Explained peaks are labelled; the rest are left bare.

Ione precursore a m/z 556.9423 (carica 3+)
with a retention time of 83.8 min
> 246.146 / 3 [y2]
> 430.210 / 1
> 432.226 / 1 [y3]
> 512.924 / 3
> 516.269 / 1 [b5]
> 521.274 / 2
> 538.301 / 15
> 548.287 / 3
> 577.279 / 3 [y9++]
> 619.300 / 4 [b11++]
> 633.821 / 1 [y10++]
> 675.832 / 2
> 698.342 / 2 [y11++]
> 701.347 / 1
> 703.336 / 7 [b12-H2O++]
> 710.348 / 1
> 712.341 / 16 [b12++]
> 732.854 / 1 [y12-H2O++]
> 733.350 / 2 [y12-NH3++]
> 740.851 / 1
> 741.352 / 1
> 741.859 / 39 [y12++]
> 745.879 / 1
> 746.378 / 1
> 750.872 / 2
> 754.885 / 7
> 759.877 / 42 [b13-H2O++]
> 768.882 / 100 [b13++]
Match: SVSELPIMHQDWLN
How sure: confident
Formula: C74H113N19O23S
Calculated monoisotopic mass: 1667.7977 Da
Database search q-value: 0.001
Specificity: one end was not made by the enzyme
Order not shown by the fragments: S1-V2, P6-D11

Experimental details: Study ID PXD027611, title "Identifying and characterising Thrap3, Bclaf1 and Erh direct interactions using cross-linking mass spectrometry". Sample origin: Mus musculus. Recorded for this sample: strain: mouse embryonic stem cells; material: nuclear extract; treatment: DSSO cross-linking; extract: anti-ARID1A immunoprecipitation, high-pH reversed-phase fractionated. Enzymatic digestion was performed using trypsin. How were the spectra acquired? On Orbitrap Fusion Lumos, using CID.